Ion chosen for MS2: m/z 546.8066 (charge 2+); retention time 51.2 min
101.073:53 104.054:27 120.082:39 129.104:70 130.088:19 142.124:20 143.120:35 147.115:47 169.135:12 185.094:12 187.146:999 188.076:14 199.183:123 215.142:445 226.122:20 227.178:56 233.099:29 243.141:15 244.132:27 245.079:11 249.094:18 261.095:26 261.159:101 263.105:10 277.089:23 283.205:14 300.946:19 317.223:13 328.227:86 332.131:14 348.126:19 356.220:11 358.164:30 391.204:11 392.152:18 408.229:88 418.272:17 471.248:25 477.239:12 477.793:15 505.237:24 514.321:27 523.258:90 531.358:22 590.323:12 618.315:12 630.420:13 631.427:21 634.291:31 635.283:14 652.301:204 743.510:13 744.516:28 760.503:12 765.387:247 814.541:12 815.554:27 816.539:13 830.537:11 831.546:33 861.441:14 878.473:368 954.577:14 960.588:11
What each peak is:
147.115 → y1
261.159 → y2
408.229 → y3
523.258 → y4
652.301 → y5
765.387 → y6
878.473 → y7
215.142 → b2
328.227 → b3
129.104 → y1-H2O
130.088 → y1-NH3
244.132 → y2-NH3
391.204 → y3-NH3
634.291 → y5-H2O
861.441 → y7-NH3
187.146 → a2
199.183 → int. LL-CO
227.178 → int. LL
245.079 → int. ED
263.105 → int. DF
356.220 → int. LIE
358.164 → int. IED
392.152 → int. EDF
471.248 → int. LIED
505.237 → int. IEDF
120.082 → immonium F
Potential peptides: {"TLLIEDFNK": "99%"}
Calculated mass: 1091.5863 Da
Precursor mass error: +11.3 ppm
Intensity explained: 82%
Backbone bonds with an ion: 7 of 8
Neutral mass: 1091.599 Da
Order not shown by the fragments: T1-L2
Probably mixed in: M(+15.99)EALVLTGIK [z=2] - b2 277.089, y3 317.223, b3 348.126, y4 418.272, y5 531.358, y7 743.510

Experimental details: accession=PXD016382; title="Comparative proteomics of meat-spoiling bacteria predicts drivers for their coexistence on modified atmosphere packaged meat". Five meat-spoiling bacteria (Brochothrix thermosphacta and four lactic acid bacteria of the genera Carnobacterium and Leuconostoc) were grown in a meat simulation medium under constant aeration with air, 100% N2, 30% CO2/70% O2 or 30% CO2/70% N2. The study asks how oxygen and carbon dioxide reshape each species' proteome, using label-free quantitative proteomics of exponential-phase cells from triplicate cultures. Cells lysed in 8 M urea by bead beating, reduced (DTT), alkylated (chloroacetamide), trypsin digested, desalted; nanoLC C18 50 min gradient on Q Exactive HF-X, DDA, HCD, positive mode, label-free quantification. Conditions of this sample: material: bacterial cells; medium: meat simulation medium; time: exponential growth phase. Cleavage enzyme: trypsin. How were the spectra acquired? On Q Exactive HF-X, using HCD.